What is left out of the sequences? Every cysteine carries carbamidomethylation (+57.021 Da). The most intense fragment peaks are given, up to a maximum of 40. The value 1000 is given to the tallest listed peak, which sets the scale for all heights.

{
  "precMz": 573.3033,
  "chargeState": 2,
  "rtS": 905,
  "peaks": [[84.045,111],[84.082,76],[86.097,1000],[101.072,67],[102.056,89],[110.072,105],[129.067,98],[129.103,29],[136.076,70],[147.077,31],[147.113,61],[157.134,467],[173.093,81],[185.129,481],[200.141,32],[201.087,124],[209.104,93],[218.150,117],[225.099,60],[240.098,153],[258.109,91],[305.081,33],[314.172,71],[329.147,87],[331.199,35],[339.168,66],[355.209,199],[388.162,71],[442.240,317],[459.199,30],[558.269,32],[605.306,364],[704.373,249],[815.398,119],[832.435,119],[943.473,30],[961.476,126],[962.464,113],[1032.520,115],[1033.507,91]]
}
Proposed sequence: IAEQVYSHAK (very high)
Mods: none
Elemental formula: C51H80N14O16
Share of listed intensity explained: 87%
Cleavages seen: 8 of 9
Source protein: Arginase (SMACR_03556, A0A8S9A3X1)
Residues: 131-140
Organism: Sordaria macrospora
Assignments:
147.113  y1
218.150  y2
355.209  y3
442.240  y4
605.306  y5
832.435  y7
961.476  y8
1032.520  y9
185.129  b2
314.172  b3
129.103  y1-18
200.141  y2-18
815.398  y7-17
943.473  y8-18
157.134  a2
173.093  internal-AE-28
201.087  internal-AE
209.104  internal-HA
225.099  internal-SH
240.098  internal-EQ-18
258.109  internal-EQ
329.147  internal-AEQ
388.162  internal-YSH
459.199  internal-YSHA
84.045  imm. E-18
84.082  imm. K-17
86.097  imm. L/I
101.072  imm. Q
102.056  imm. E
110.072  imm. H
136.076  imm. Y

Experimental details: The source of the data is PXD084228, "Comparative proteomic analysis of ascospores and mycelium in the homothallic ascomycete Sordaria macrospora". The material is from Sordaria macrospora. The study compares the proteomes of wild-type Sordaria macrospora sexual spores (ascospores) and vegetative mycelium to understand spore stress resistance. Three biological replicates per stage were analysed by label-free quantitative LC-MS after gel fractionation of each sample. Conditions of this sample: genotype: wild type; medium: SWG medium. enzyme=trypsin. How were the spectra acquired? On Q Exactive HF, using HCD.